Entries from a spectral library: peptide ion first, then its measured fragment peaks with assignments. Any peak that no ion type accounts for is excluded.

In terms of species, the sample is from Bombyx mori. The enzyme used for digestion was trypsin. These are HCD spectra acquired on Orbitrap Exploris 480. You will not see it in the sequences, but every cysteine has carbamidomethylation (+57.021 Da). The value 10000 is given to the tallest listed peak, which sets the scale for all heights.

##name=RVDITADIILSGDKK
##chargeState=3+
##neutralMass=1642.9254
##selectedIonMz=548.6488
[771.401,10000] <b7>, [647.375,3956] <y6>, [884.488,3593] <b8>, [534.290,3148] <y5>, [284.171,2234] <b5-18(2+)>
[275.209,1846] <y2>, [760.459,1723] <y7>, [434.229,1318] <b8-17(2+)>, [484.288,1167] <b4>, [997.570,1111] <b9>
[447.257,963] <y4>, [585.338,944] <b5>, [371.203,914] <b3>, [656.374,851] <b6>, [1041.597,846] <y10-18>
[373.175,568] <int(LSGD)>, [388.185,454] <int(SGDK)>, [735.422,421] <y14-18(2+)>, [629.363,420] <y6-18>
ID confidence: near certain, 99%

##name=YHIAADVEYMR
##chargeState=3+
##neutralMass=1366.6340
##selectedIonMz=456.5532
[301.130,10000] <b2>, [175.120,8860] <y1>, [469.224,8814] <y3>, [598.267,7633] <y4>, [414.215,5099] <b3>
[671.317,4988] <b6>, [485.252,3054] <b4>, [306.160,2944] <y2>, [580.256,2642] <y4-18>, [289.134,2016] <y2-17>
[158.093,1755] <y1-17>, [556.287,1423] <b5>, [273.136,1163] <a2>, [201.124,963] <int(VE-28)>, [697.332,888] <y5>
[157.134,878] <int(IA-28)>, [251.151,818] <int(HI)>, [770.382,768] <b7>, [265.119,750] <int(EY-28)>, [185.129,718] <int(IA)>
[452.197,686] <y3-17>, [223.157,556] <int(HI-28)>, [229.121,484] <int(VE)>, [235.116,463] <y3(2+)>, [293.114,449] <int(EY)>
[742.390,393] <a7>, [528.296,368] <a5>
ID confidence: near certain, 99%

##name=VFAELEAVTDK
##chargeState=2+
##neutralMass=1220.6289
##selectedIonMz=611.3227
[219.150,10000] <a2>, [975.502,6089] <y9>, [247.145,5659] <b2>, [363.188,3484] <y3>, [904.468,2668] <y8>
[775.420,2639] <y7>, [533.296,2460] <y5>, [662.338,2201] <y6>, [147.113,2197] <y1>, [314.172,1997] <int(AEL)>
[462.255,1693] <y4>, [129.103,1622] <y1-18>, [318.182,1219] <b3>, [130.086,971] <y1-17>, [262.140,969] <y2>
[443.215,839] <int(AELE)>, [886.455,804] <y8-18>, [348.157,773] <int(FAE)>, [644.333,509] <y6-18>, [300.158,449] <int(EAV)>
[461.238,413] <int(FAEL)>
ID confidence: near certain, 99%